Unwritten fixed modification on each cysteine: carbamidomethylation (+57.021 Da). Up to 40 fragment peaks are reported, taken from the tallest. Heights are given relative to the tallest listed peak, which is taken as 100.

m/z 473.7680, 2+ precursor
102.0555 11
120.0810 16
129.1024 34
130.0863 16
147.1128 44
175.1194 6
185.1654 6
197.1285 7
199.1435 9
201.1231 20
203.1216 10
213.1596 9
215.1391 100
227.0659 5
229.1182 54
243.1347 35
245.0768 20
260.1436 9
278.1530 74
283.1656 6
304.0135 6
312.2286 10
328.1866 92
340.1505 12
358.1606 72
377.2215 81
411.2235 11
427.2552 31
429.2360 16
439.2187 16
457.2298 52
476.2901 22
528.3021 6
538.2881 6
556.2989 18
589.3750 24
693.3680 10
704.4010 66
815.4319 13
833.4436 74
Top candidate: IEDLVVMK (very strong, 99%)
Theoretical neutral mass: 945.5205 Da | Error: +1.0 ppm | Share of listed intensity explained: 88% | Cleavages seen: 7 of 7 | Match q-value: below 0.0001
What each peak is:
102.0555 11 imm E
120.0810 16 ?
129.1024 34 y1-H2O
130.0863 16 y1-NH3
147.1128 44 y1
175.1194 6 ?
185.1654 6 int LV-CO
197.1285 7 ?
199.1435 9 int VV
201.1231 20 int DL-CO
203.1216 10 ?
213.1596 9 int LV
215.1391 100 a2
227.0659 5 int ED-H2O
229.1182 54 int DL
243.1347 35 b2
245.0768 20 int ED
260.1436 9 y2-H2O
278.1530 74 y2
283.1656 6 ?
304.0135 6 ?
312.2286 10 int LVV
328.1866 92 int DLV
340.1505 12 b3-H2O
358.1606 72 b3
377.2215 81 y3
411.2235 11 ?
427.2552 31 int DLVV
429.2360 16 ?
439.2187 16 ?
457.2298 52 int EDLV
476.2901 22 y4
528.3021 6 ?
538.2881 6 ?
556.2989 18 ?
589.3750 24 y5
693.3680 10 ?
704.4010 66 y6
815.4319 13 y7-H2O
833.4436 74 y7

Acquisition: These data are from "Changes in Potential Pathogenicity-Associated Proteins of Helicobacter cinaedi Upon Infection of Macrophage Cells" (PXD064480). Sample origin: Helicobacter cinaedi CCUG 18818 = ATCC BAA-847. Experimental condition: strain: ATCC BAA-847. Proteins were proteolysed with trypsin. These spectra were measured on Q Exactive HF.